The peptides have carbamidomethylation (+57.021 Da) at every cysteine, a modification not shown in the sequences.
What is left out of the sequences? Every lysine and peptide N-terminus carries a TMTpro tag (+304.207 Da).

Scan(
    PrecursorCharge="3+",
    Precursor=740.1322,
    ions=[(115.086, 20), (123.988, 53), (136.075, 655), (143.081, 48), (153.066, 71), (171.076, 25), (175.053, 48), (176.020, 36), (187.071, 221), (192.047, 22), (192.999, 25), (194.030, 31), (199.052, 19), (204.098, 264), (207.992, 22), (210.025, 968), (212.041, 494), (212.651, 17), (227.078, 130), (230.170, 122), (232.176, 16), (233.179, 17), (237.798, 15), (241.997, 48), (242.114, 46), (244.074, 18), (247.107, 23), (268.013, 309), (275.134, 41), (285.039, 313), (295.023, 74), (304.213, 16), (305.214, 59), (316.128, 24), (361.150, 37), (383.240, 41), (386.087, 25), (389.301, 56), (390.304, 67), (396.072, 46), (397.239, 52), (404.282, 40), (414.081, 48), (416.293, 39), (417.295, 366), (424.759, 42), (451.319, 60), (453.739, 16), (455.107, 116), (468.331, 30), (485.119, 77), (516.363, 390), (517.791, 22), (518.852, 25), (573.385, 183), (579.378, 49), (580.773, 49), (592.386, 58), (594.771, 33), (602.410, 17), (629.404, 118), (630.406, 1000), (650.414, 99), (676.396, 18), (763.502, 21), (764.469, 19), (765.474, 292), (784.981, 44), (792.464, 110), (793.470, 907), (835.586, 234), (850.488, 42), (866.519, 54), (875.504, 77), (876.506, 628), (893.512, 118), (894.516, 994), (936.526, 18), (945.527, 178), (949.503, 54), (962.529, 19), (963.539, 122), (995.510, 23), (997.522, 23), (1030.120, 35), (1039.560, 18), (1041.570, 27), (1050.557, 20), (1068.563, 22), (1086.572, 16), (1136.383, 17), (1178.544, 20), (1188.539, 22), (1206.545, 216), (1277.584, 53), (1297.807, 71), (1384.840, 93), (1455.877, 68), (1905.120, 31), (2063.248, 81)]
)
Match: VKVTFNSALAQK (fairly confident, 90%)
PTMs: only the fixed ones
Monoisotopic mass: 2217.3667 Da
Error: +3.6 ppm
Intensity explained: 6%
Backbone bonds with an ion: 10 of 11
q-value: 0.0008
Neutral mass: 2217.375 Da
Peak labels: 305.214 cleaved tag, 404.282 b1, 451.319 y1, 468.331 b3^2, 518.852 b4^2, 579.378 y2, 592.386 b5^2, 650.414 y3, 763.502 y4, 784.981 b9^2, 1297.807 b6, 1384.840 b7, 1455.877 b8

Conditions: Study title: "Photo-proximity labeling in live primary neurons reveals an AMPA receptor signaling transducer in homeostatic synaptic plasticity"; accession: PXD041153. The sample comes from Rattus norvegicus. Sample details: material: primary neurons. Protease: trypsin. Acquired on Orbitrap Exploris 480. Multiply charged fragments may be listed at their singly charged m/z, since the data were charge-deconvoluted.